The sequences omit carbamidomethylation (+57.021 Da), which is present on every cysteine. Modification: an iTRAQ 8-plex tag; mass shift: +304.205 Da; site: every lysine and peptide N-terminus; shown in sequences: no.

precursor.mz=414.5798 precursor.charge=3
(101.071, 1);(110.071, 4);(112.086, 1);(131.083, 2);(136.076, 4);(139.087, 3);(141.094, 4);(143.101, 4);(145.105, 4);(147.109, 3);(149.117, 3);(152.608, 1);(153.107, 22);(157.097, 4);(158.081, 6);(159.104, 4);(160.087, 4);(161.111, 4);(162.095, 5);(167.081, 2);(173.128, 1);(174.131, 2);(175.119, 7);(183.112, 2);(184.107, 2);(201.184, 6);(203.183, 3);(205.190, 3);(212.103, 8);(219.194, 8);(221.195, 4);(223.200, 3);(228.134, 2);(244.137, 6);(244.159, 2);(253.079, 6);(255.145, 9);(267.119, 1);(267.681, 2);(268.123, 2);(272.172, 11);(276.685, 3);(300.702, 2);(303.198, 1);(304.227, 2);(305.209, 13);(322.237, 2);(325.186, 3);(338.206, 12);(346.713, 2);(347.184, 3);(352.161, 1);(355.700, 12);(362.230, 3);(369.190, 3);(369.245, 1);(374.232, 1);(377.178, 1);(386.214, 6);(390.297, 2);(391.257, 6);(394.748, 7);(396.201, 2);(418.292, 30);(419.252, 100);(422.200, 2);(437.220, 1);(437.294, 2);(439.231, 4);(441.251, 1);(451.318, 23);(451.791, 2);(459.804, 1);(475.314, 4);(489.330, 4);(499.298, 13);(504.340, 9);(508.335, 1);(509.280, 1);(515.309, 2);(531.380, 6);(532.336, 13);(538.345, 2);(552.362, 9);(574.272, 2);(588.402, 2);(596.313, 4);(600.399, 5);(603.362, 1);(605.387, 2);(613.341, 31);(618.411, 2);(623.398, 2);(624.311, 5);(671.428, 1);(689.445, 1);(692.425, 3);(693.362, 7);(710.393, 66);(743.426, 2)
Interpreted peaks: 175.119 = y1 +R | 272.172 = y2 +P | 386.214 = y3 +N | 499.298 = y4 +L | 613.341 = y5 +N | 710.393 = y6 +P | 355.700 = y6++ | 419.252 = b1 +N | 532.336 = b2 +I | 743.426 = b4 +PN | 255.145 = y2-NH3 | 369.190 = y3-NH3 | 596.313 = y5-NH3 | 693.362 = y6-NH3 | 347.184 = y6-NH3++ | 515.309 = b2-NH3 | 391.257 = a1 | 504.340 = a2 | 184.107 = PN-CO internal | 212.103 = PN internal | 228.134 = NL internal | 325.186 = IPN internal | 439.231 = PNLN internal | 112.086 = imm(R-NH3)
Matches:
  NIPNLNPR [firm]
Calculated monoisotopic mass: 1240.7195 Da | Precursor mass error: -1.5 ppm | Share of listed intensity explained: 52% | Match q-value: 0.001 | Source protein: DNA-directed RNA polymerase subunit beta (rpoB, A0T0D7) | Protein's organism: Phaeodactylum tricornutum | Neutral mass: 1240.718 Da | Order not fixed by the main ion series: none

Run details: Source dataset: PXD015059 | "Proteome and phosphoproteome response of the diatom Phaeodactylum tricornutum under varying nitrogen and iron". Sample organism: Phaeodactylum tricornutum. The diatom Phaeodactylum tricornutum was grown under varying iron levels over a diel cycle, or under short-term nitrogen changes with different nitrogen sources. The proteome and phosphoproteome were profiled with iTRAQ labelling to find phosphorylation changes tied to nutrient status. Conditions of this sample: material: cells. The peptides result from digestion with trypsin. Spectra were acquired on LTQ Orbitrap Velos.